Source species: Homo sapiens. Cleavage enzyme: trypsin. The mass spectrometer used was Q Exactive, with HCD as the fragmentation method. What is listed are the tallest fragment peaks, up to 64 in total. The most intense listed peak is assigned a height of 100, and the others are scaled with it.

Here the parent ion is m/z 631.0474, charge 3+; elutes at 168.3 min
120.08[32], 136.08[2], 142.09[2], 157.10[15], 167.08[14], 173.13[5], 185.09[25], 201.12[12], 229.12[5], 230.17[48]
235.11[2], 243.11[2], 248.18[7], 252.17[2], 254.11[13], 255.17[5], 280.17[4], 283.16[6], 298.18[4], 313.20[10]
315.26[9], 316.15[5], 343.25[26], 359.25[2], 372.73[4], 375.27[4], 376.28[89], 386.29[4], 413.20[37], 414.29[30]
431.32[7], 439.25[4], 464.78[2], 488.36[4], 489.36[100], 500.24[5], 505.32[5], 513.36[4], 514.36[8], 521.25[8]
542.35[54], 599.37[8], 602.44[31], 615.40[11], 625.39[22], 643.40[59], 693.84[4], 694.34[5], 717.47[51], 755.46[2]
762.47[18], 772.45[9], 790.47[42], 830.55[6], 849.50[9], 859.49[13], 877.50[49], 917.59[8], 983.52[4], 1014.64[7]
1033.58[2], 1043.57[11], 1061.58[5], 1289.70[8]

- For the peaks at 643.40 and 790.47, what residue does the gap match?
  The spacing of 147.07 matches phenylalanine (F), whose residue mass is 147.07.

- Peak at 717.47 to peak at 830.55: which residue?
  The peaks are 113.08 apart, matching leucine or isoleucine (L/I) with residue mass 113.08.

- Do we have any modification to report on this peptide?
  Yes, specifically a TMT 6/10/11-plex tag on the N-terminus and a TMT 6/10/11-plex tag on K13.

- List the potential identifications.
  [+229.1629]-LAQTFSPSIDILK[+229.1629], probability 99%

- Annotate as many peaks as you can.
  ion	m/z
y2	489.36
y1	376.28
b4	643.40
b3	542.35
y4	717.47
b6	877.50
tag ion	230.17
b5	790.47
int. PSID	413.20
Imm-F	120.08
y3	602.44
b2	414.29
b1	343.25
int. SP	185.09
b4-H2O	625.39
a5	762.47
int. SP-CO	157.10
int. SP-H2O	167.08
b6-H2O	859.49
int. SI	201.12
b8-H2O	1043.57
a4	615.40
a1	315.26
a6	849.50
b5-H2O	772.45
y6	917.59
b10	1289.70
a3	514.36
y7	1014.64
y5	830.55
b8	1061.58
int. SI-CO	173.13
int. ID	229.12
int. SID	316.15
int. PSI-H2O	280.17
int. PSI	298.18
a2	386.29
int. FS	235.11
y1-NH3	359.25
a8	1033.58

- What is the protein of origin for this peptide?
  Threonine synthase-like 1 (THNSL1, Q8IYQ7), residues 556 to 568.

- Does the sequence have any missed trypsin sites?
  Missed cleavages: none.

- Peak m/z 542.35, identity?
  m/z 542.35: b3, the first 3 residues (LAQ), charge 1+.

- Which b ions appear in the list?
  b1, b2, b3, b4, b5, b6, b8 and b10.